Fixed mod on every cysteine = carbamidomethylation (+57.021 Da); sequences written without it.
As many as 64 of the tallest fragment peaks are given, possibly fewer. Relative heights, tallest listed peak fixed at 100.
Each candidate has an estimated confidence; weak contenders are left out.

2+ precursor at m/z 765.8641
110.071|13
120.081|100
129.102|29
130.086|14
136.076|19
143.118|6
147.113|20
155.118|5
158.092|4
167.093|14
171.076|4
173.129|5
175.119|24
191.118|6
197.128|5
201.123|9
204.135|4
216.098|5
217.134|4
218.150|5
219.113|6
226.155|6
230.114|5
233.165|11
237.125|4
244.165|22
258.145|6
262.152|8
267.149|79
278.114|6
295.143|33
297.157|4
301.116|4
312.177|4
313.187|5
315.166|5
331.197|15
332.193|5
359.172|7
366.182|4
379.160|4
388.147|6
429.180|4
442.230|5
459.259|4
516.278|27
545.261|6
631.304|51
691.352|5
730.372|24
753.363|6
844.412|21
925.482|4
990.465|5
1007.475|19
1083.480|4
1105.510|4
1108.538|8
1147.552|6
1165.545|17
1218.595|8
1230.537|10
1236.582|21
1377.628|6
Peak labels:
y1 147.11
y2 244.17
y3 331.20
y4 459.26
y5 516.28
y6 631.30
y7 730.37
y8 844.41
y9 1007.48
y10 1108.54
y11 1165.55
y12 1236.58
b2 295.14
b3 366.18
y1-H2O 129.10
y1-NH3 130.09
y2-H2O 226.16
y3-H2O 313.19
y4-NH3 442.23
a2 267.15
int(FA-CO) 191.12
int(QS) 216.10
int(FA) 219.11
int(AGT) 230.11
int(YN) 278.11
int(N[+0.9840]GQ) 301.12
int(TYN) 379.16
int(N[+0.9840]GQS) 388.15
imm. F 120.08
imm. Y 136.08
Proposed sequence: FFAGTYNVN[+0.9840]GQSPK (almost certain)
Modifications: deamidation on N9 | Calculated mass: 1529.7151 Da | Error: -0.9 ppm | Share of listed intensity explained: 72% | Protein match: Type II inositol 1,4,5-trisphosphate 5-phosphatase (INPP5B, P32019) | Position in protein: 347-360 | Protein's organism: Homo sapiens | Order taken from the database: none

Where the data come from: Species of origin: Homo sapiens. Sample details: clinical group: histologically normal; time: adult; material: platelets; extract: SDS-PAGE gel protein fractionation; method: gel fractionation, LTQ Orbitrap Elite; fraction: 07. Digestion protease: trypsin. For these spectra the fragmentation method was HCD.